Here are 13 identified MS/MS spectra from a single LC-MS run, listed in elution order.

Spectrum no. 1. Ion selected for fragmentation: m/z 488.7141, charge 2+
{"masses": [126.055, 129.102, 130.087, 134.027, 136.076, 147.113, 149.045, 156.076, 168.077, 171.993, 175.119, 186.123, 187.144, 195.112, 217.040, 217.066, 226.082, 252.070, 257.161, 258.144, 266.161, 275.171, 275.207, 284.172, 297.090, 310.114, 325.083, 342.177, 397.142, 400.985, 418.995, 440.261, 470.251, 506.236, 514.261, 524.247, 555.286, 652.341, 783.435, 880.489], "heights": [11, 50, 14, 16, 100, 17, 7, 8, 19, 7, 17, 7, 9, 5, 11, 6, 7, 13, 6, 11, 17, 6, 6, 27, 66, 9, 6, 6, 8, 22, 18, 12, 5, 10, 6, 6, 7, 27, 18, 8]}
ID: YC[+58.0055]PDGVHK
Reliability: 0.90
Protein: Serine/threonine-protein kinase VRK1 (Vrk1, Q80X41) | Location: 204-211 | Measured neutral mass: 975.414 Da
Ion assignments:
* 129.102 = y1-H2O+
* 130.087 = y1-NH3+
* 136.076 = imm(Y)
* 147.113 = y1+
* 266.161 = y2-H2O+
* 284.172 = y2+
* 297.090 = a2+
* 325.083 = b2+
* 440.261 = y4+
* 506.236 = internal PDGVH
* 555.286 = y5+
* 652.341 = y6+

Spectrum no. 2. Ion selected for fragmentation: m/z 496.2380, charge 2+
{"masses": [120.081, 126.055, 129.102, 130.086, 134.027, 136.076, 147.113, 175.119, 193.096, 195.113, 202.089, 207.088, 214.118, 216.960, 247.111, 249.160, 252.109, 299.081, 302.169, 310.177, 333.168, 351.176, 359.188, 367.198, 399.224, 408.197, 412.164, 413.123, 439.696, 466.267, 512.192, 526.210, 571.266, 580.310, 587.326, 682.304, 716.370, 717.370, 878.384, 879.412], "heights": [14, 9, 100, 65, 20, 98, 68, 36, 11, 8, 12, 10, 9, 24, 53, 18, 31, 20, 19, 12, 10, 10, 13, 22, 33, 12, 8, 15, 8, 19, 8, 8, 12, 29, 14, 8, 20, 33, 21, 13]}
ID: LC[+58.0055]HNVGYK
Reliability: 0.90
Protein: Secreted frizzled-related protein 1 (Sfrp1, Q8C4U3) | Location: 67-74 | Measured neutral mass: 990.461 Da
Ion assignments:
* 129.102 = y1-H2O+
* 130.086 = y1-NH3+
* 136.076 = imm(Y)
* 147.113 = y1+
* 214.118 = internal NV
* 247.111 = a2+
* 252.109 = internal HN
* 299.081 = internal C[+58.0055]H
* 310.177 = y2+
* 351.176 = internal HNV
* 359.188 = y6++
* 367.198 = y3+
* 408.197 = internal HNVG
* 412.164 = b3+
* 413.123 = internal C[+58.0055]HN
* 439.696 = y7++
* 466.267 = y4+
* 512.192 = internal C[+58.0055]HNV
* 526.210 = b4+
* 580.310 = y5+
* 682.304 = b6+
* 717.370 = y6+
* 878.384 = y7+

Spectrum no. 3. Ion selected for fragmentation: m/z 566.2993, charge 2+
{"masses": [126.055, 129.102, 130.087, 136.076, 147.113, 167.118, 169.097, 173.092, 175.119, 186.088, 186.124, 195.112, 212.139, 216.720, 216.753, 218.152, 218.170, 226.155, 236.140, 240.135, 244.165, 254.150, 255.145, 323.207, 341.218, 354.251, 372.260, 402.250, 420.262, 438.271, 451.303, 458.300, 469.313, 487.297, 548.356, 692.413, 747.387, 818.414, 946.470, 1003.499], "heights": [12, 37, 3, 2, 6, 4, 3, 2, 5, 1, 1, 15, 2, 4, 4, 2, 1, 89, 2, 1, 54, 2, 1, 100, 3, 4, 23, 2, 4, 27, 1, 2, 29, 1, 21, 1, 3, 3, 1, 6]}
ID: KGQAC[+58.0055]VQLAR
Reliability: 0.90
Protein: 28S rRNA (uridine-N(3))-methyltransferase (Spout1, Q3UHX9) | Location: 136-145 | Measured neutral mass: 1130.584 Da
Ion assignments:
* 169.097 = b2-NH3+
* 175.119 = y1+
* 186.124 = b2+
* 487.297 = y4+
* 747.387 = y6+
* 818.414 = y7+
* 946.470 = y8+
* 1003.499 = y9+

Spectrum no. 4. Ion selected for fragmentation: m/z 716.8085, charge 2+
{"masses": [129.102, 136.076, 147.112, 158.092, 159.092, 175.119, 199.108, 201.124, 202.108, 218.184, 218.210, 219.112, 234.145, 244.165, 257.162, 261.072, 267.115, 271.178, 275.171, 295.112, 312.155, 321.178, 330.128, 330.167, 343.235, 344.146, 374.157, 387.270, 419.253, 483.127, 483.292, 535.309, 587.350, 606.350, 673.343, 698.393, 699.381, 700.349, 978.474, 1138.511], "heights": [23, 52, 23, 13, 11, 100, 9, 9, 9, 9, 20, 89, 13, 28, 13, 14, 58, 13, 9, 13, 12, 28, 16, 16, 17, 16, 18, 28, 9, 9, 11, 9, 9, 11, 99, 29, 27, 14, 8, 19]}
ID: YMC[+58.0055]ENQATISSK
Reliability: 0.90
Protein: Albumin (Alb, P07724) | Location: 287-298 | Measured neutral mass: 1431.602 Da
Ion assignments:
* 129.102 = y1-H2O+
* 136.076 = imm(Y)
* 147.112 = y1+
* 234.145 = y2+
* 267.115 = a2+
* 295.112 = b2+
* 321.178 = y3+
* 535.309 = y5+
* 606.350 = y6+
* 1138.511 = y10+

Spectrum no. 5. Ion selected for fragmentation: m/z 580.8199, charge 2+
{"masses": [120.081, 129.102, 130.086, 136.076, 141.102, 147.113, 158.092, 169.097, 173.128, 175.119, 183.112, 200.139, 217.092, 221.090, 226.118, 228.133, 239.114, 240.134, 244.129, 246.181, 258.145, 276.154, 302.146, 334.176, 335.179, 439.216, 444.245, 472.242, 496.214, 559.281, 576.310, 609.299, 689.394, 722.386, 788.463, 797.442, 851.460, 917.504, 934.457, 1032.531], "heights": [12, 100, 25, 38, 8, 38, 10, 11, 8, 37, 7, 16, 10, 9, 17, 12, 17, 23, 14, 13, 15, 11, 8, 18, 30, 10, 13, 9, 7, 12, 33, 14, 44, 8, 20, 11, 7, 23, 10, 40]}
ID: KDEVISNLSR
Reliability: 0.99
Monoisotopic mass: 1159.6197 Da | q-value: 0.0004 | Protein: Centrosomal protein POC5 (Poc5, Q9DBS8) | Location: 212-221 | Measured neutral mass: 1159.625 Da
Ion assignments:
* 158.092 = y1-NH3+
* 175.119 = y1+
* 226.118 = b2-H2O+
* 244.129 = b2+
* 444.245 = a4+
* 472.242 = b4+
* 559.281 = y5-NH3+
* 576.310 = y5+
* 689.394 = y6+
* 788.463 = y7+
* 917.504 = y8+
* 1032.531 = y9+

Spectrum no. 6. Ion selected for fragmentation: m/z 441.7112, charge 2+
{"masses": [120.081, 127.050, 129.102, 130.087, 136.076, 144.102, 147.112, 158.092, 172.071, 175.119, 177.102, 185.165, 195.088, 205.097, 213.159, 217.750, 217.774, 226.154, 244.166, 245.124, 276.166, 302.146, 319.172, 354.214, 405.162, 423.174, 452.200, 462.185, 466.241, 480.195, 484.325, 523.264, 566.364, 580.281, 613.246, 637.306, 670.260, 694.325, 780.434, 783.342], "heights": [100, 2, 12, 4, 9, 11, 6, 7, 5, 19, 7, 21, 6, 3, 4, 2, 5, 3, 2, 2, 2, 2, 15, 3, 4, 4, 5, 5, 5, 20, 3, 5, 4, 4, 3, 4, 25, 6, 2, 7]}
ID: VLGNYC[+58.0055]R
Reliability: 0.90
Protein: Guanine nucleotide-binding protein-like 3-like protein (Gnl3l, Q6PGG6) | Location: 233-239 | Measured neutral mass: 881.408 Da
Ion assignments:
* 136.076 = imm(Y)
* 158.092 = y1-NH3+
* 175.119 = y1+
* 185.165 = a2+
* 213.159 = b2+
* 613.246 = y4+
* 670.260 = y5+
* 783.342 = y6+

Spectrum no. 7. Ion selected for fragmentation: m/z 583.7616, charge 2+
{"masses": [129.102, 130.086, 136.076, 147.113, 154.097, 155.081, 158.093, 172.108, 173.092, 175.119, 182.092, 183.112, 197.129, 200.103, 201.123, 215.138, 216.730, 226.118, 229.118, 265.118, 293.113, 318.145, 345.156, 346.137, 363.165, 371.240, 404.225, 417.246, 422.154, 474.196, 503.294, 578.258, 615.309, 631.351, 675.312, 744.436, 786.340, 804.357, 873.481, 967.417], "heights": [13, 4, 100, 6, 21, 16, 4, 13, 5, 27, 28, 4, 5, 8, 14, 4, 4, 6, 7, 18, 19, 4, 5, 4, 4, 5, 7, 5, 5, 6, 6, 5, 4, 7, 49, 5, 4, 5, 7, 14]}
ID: QAYEPC[+58.0055]LER
Reliability: 0.90
Protein: Unconventional myosin-Ib (Myo1b, P46735) | Location: 636-644 | Measured neutral mass: 1165.509 Da
Ion assignments:
* 136.076 = imm(Y)
* 158.093 = y1-NH3+
* 172.108 = a2+
* 175.119 = y1+
* 182.092 = b2-H2O+
* 200.103 = b2+
* 265.118 = internal YE-CO
* 293.113 = internal YE
* 345.156 = b3-H2O+
* 346.137 = b3-NH3+
* 363.165 = b3+
* 417.246 = y3+
* 474.196 = b4-H2O+
* 578.258 = y4+
* 675.312 = y5+
* 786.340 = y6-H2O+
* 804.357 = y6+
* 967.417 = y7+

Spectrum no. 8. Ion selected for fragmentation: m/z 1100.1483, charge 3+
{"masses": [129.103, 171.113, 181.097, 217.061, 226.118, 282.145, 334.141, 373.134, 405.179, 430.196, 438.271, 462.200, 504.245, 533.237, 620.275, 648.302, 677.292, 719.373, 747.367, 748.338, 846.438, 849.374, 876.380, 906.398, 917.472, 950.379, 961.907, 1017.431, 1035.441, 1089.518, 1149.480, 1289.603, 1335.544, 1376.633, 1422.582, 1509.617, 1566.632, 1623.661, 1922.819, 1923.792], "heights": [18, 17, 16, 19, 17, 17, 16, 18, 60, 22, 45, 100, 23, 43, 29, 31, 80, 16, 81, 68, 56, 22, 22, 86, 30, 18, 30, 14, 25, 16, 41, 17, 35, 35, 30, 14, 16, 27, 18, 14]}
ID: DKADFAVVAGDEASPTTGGSSGENEGTAGSAGPC[+58.0055]K
Reliability: 0.90
Protein: DNA ligase 3 (Lig3, P97386) | Location: 839-873 | Measured neutral mass: 3297.423 Da
Ion assignments:
* 129.103 = y1-H2O+
* 171.113 = internal AV
* 226.118 = b2-H2O+
* 334.141 = internal ADF
* 373.134 = internal ENE
* 405.179 = y3+
* 430.196 = b4+
* 462.200 = y4+
* 533.237 = y5+
* 620.275 = y6+
* 648.302 = b6+
* 677.292 = y7+
* 719.373 = a7+
* 747.367 = b7+
* 748.338 = y8+
* 846.438 = b8+
* 849.374 = y9+
* 906.398 = y10+
* 917.472 = b9+
* 961.907 = y21++
* 1017.431 = y11-H2O+
* 1035.441 = y11+
* 1089.518 = b11+
* 1149.480 = y12+
* 1289.603 = b13+
* 1335.544 = y14+
* 1376.633 = b14+
* 1422.582 = y15+
* 1509.617 = y16+
* 1566.632 = y17+
* 1623.661 = y18+
* 1922.819 = y21+

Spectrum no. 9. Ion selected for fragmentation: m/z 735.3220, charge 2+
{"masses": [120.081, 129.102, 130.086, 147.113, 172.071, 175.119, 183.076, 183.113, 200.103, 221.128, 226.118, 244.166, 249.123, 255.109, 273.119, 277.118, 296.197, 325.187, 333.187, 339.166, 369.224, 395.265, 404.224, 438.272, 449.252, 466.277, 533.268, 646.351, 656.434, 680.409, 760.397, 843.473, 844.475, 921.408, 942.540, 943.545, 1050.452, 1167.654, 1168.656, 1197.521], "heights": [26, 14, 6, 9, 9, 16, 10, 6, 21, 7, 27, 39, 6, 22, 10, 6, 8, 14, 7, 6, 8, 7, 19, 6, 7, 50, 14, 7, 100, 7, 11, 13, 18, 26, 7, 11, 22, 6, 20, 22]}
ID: NGTFEC[+58.0055]NLEAGTR
Reliability: 0.90
Protein: L-threonine 3-dehydrogenase, mitochondrial (Tdh, Q8K3F7) | Location: 250-262 | Measured neutral mass: 1468.629 Da
Ion assignments:
* 120.081 = imm(F)
* 172.071 = b2+
* 175.119 = y1+
* 255.109 = b3-H2O+
* 273.119 = b3+
* 333.187 = y3+
* 404.224 = y4+
* 533.268 = y5+
* 646.351 = y6+
* 760.397 = y7+
* 921.408 = y8+
* 1050.452 = y9+
* 1197.521 = y10+
Probably co-isolated: AQTPQVYTIPPPR/2 at m/z 734.40, with b2+ 200.103, y3+ 369.224, y4+ 466.277, y6+ 680.409, y7+ 843.473, y8+ 942.540, y10+ 1167.654

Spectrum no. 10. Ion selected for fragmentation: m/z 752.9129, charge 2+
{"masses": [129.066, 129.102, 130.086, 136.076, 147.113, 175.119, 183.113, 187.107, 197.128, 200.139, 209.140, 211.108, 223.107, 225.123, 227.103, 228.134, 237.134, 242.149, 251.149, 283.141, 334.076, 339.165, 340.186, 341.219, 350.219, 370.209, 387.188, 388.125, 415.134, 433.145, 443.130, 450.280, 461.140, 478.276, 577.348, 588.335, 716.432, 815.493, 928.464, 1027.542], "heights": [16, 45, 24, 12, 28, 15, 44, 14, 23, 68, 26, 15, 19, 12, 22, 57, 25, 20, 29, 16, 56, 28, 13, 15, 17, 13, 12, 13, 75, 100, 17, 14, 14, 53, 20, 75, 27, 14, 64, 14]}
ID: NILHVPANLEQEK
Reliability: 0.90
Monoisotopic mass: 1503.8045 Da | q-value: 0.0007 | Protein: Protein timeless homolog (Timeless, Q9R1X4) | Location: 165-177 | Measured neutral mass: 1503.811 Da
Ion assignments:
* 129.102 = y1-H2O+
* 130.086 = y1-NH3+
* 147.113 = y1+
* 200.139 = a2+
* 211.108 = b2-NH3+
* 228.134 = b2+
* 283.141 = internal PAN
* 341.219 = b3+
* 350.219 = internal LHV
* 387.188 = y3-NH3+
* 450.280 = a4+
* 478.276 = b4+
* 577.348 = b5+
* 928.464 = y8+
* 1027.542 = y9+

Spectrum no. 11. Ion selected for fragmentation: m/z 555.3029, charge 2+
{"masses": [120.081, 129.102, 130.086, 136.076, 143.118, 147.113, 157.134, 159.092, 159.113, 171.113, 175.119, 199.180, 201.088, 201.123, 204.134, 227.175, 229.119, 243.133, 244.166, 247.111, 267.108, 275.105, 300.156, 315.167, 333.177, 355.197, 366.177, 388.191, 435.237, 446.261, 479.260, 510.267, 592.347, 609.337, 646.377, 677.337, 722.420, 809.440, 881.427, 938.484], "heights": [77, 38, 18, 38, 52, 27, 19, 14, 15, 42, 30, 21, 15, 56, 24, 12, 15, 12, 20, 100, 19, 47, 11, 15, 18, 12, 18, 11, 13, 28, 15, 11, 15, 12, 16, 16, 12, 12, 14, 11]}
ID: C[+58.0055]LLLVHEPK
Reliability: 0.90
Protein: Kinesin-like protein KIF2C (Kif2c, Q922S8) | Location: 283-291 | Measured neutral mass: 1108.591 Da
Ion assignments:
* 129.102 = y1-H2O+
* 130.086 = y1-NH3+
* 147.113 = y1+
* 244.166 = y2+
* 247.111 = a2+
* 275.105 = b2+
* 355.197 = y3-H2O+
* 366.177 = internal VHE
* 388.191 = b3+
* 479.260 = internal LVHE
* 510.267 = y4+
* 609.337 = y5+
* 722.420 = y6+
Probably co-isolated: VAEYSILEGK/2 at m/z 554.80, with b2+ 171.113, y2+ 204.134, b3+ 300.156, y3+ 333.177, y4+ 446.261, y6+ 646.377, y7+ 809.440, y8+ 938.484

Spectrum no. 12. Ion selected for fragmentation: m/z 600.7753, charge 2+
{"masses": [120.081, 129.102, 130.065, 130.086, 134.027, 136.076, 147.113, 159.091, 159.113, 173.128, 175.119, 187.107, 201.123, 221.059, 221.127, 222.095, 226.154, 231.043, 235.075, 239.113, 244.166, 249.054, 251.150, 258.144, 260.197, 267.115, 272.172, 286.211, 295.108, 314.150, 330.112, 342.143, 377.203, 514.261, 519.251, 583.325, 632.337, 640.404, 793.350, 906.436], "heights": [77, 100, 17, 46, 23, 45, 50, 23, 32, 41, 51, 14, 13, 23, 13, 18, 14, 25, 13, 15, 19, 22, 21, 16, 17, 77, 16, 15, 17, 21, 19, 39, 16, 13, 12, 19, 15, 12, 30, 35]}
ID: MYLC[+58.0055]LSQER
Reliability: 0.90
Protein: Recombining binding protein suppressor of hairless (Rbpj, P31266) | Location: 322-330 | Measured neutral mass: 1199.536 Da
Ion assignments:
* 136.076 = imm(Y)
* 175.119 = y1+
* 267.115 = a2+
* 295.108 = b2+
* 519.251 = y4+
* 632.337 = y5+
* 793.350 = y6+
* 906.436 = y7+

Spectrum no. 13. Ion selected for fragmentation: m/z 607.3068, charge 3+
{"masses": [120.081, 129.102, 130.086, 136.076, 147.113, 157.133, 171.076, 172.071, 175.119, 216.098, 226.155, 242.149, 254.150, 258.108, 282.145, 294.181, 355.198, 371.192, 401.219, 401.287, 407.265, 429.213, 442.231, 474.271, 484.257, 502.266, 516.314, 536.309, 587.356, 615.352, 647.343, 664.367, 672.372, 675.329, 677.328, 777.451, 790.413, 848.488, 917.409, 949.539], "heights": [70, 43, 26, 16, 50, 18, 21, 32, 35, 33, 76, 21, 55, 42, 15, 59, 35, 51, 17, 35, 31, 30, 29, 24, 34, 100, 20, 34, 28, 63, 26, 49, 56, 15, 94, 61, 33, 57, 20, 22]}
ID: SQVTHYSNLLC[+58.0055]DLLR
Reliability: 0.90
Protein: Breast cancer anti-estrogen resistance protein 1 (Bcar1, Q61140) | Location: 814-828 | Measured neutral mass: 1818.899 Da
Ion assignments:
* 136.076 = imm(Y)
* 175.119 = y1+
* 216.098 = b2+
* 401.287 = y3+
* 516.314 = y4+
* 677.328 = y5+
* 790.413 = y6+
* 917.409 = b8+

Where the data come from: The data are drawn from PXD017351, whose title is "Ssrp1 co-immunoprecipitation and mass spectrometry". Sample organism: Mus musculus. The study asks how the histone H2A/H2B chaperone FACT silences endogenous retroviruses in mouse embryonic stem cells. To find Ssrp1 interaction partners, HA-tagged Ssrp1 was immunoprecipitated from mouse embryonic stem cells and compared with cells expressing the HA tag alone. Anti-HA magnetic bead immunoprecipitation from cell lysates, SDS elution, SDS-PAGE, digestion and labelling; EASY-nLC 1200 coupled to Q Exactive HF-X; searched with Proteome Discoverer 2.2. Recorded for this sample: strain: E14 embryonic stem cells; material: cells; treatment: bait: 3HA-Ssrp1; extract: anti-HA immunoprecipitation. Peptides were generated by digestion with trypsin. MS/MS fragmentation: HCD.